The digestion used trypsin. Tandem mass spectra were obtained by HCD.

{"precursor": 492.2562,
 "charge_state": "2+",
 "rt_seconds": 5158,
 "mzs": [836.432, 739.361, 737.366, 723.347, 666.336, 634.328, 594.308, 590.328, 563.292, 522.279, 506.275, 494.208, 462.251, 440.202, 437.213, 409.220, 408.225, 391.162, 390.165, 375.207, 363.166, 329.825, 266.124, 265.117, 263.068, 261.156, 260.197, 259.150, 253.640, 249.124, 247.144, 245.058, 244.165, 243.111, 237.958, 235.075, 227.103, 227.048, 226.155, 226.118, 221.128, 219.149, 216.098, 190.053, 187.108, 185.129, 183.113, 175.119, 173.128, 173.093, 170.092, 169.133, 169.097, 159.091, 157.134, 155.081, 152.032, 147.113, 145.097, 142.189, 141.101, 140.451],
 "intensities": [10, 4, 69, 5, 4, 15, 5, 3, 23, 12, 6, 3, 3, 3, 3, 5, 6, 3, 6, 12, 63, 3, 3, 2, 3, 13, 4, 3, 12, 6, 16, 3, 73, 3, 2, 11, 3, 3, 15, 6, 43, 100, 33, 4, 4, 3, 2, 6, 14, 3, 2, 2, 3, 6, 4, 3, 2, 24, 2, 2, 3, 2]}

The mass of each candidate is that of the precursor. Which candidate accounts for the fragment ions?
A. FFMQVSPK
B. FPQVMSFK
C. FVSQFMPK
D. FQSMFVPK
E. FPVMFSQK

Option: C; peptide: FVSQFMPK. Totals of matched b and y ions: 3 for A, 2 for B, 7 for C, 5 for D and 2 for E.

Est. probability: 99%
Fragment matches: [(147.11, "y1"), (169.10, "int VS-H2O"), (187.11, "int VS"), (216.10, "int SQ"), (219.15, "a2"), (226.16, "y2-H2O"), (244.17, "y2"), (247.14, "b2"), (363.17, "int SQF"), (375.21, "y3"), (494.21, "int SQFM"), (522.28, "y4"), (737.37, "y6"), (836.43, "y7")]
Probably co-isolated: NQYYGITAGPAYR (3+), giving y1 175.12, y3 409.22, y4 506.28, y5 563.29, y6 634.33